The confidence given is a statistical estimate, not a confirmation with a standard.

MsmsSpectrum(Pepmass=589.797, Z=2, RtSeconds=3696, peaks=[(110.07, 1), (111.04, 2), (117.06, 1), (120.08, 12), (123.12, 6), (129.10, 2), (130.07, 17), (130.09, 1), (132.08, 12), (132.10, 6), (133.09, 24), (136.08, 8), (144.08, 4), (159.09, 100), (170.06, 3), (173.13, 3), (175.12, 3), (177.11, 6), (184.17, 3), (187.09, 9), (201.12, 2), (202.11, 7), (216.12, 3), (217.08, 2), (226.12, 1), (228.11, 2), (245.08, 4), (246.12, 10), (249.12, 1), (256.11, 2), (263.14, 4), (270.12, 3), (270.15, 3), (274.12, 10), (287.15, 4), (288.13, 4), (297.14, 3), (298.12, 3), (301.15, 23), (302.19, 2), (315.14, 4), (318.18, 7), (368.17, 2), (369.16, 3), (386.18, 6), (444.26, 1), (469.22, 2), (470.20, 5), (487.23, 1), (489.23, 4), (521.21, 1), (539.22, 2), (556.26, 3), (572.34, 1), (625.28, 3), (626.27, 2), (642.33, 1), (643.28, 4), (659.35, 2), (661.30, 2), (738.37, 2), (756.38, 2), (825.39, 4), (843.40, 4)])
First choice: QWATSSLSWL
ID confidence: secure
Elemental formula: C55H79N13O16
Calculated monoisotopic mass: 1177.5768 Da
Matched intensity: 49%
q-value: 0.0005
Organism: Homo sapiens
Identified fragments: imm(W) at 159.09, internal-SW at 274.12, internal-SW-CO at 246.12, y2 at 318.18, y1 at 132.10, b3 at 386.18, b4-NH3 at 470.20, b2 at 315.14, b8-H2O at 843.40, b6-H2O at 643.28, a2 at 287.15, b2-H2O at 297.14, b5-H2O at 556.26, internal-SL-CO at 173.13, b2-NH3 at 298.12, b3-NH3 at 369.16, internal-SL at 201.12, b3-H2O at 368.17, b4-H2O at 469.22, b7-H2O at 756.38, internal-SW-H2O at 256.11, b6 at 661.30, b4 at 487.23

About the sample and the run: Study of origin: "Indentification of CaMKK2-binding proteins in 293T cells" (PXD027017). Organism: Homo sapiens. Flag immunoprecipitation from 293T cells overexpressing Flag-EV or Flag-CaMKK2; SDS-PAGE separation, in-gel digestion, peptide extraction; LC-MS/MS on Q Exactive; Proteome Discoverer 2.1. Experimental condition: strain: HEK293T; material: cells; genotype: Flag empty vector; treatment: pull-down control (Flag empty vector); extract: anti-Flag immunoprecipitate. The digestion used trypsin. Acquired on Q Exactive with HCD.